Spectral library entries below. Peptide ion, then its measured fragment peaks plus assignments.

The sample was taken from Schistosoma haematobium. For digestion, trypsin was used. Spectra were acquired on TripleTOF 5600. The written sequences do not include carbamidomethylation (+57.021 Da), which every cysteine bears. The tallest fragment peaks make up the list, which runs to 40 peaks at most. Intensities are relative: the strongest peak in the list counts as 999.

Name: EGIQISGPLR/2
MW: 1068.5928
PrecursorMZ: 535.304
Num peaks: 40
129.102 49
175.117 53 y1
187.069 46 b2
187.142 48
214.153 34 int. IQ-CO
242.147 69 int. IQ
254.150 115
282.145 89 b3-H2O
299.172 61 int. GIQ
300.157 39 b3
368.226 45 y3-NH3
382.210 37
385.254 44 y3
410.202 196 b4-H2O
425.252 44 y4-NH3
428.216 109 b4
442.279 269 y4
442.301 34
478.271 41
495.295 53
512.281 45 y5-NH3
513.308 39
523.288 100 b5-H2O
529.310 999 y5
530.291 61
642.390 520 y6
642.427 60
643.382 98
752.449 74 y7-H2O
753.437 44 y7-NH3
754.438 46
770.432 216
770.451 271 y7
770.466 58
770.477 52
770.496 34
771.469 130
1069.605 244 precursor
1539.785 39
2233.135 71
How sure: almost certain, 99%